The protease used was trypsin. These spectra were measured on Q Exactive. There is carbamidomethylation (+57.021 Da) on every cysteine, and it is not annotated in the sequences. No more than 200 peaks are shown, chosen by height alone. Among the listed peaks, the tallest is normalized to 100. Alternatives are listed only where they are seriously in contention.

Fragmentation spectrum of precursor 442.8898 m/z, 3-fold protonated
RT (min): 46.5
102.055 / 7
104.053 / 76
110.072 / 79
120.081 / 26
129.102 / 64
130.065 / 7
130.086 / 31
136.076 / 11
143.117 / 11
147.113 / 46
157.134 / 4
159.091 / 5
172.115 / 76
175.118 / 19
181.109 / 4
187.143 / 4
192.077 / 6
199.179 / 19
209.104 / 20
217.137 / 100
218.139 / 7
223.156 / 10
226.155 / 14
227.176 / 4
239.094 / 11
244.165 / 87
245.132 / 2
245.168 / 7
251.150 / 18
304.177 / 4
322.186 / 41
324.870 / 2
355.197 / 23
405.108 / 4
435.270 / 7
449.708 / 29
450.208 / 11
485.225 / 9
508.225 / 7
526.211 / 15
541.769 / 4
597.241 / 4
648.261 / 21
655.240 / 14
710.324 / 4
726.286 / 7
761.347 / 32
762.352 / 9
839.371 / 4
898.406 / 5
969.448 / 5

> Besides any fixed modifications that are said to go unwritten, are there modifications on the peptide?
No, none to report.

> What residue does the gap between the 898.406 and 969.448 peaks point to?
The interval measures 71.042 and matches alanine (A), residue mass 71.037.

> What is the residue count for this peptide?
Its length is 11 residues.

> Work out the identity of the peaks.
147.113  y(1)
244.165  y(2)
648.261  y(5)
761.347  y(6)
898.406  y(7)
449.708  y(7)++
969.448  y(8)
485.225  y(8)++
541.769  y(9)++
245.132  b(2)
129.102  y(1)-H2O
130.086  y(1)-NH3
226.155  y(2)-H2O
355.197  y(3)-H2O
217.137  a(2)
181.109  internal AH-CO
199.179  internal IL-CO
209.104  internal AH
223.156  internal HL-CO
227.176  internal IL
251.150  internal HL
322.186  internal LAH
405.108  internal CDE
435.270  internal ILAH
526.211  internal HLCD
102.055  imm(E)
104.053  imm(M)
110.072  imm(H)
218.139  a(2) iso1
245.168  y(2) iso1
450.208  y(7)++ iso1
762.352  y(6) iso1

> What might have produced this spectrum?
MILAHLCDEPK
P(correct): 99%

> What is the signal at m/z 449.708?
Ion: y(7)++. m/z: 449.708. Corresponds to the last 7 residues (HLCDEPK), charge 2+.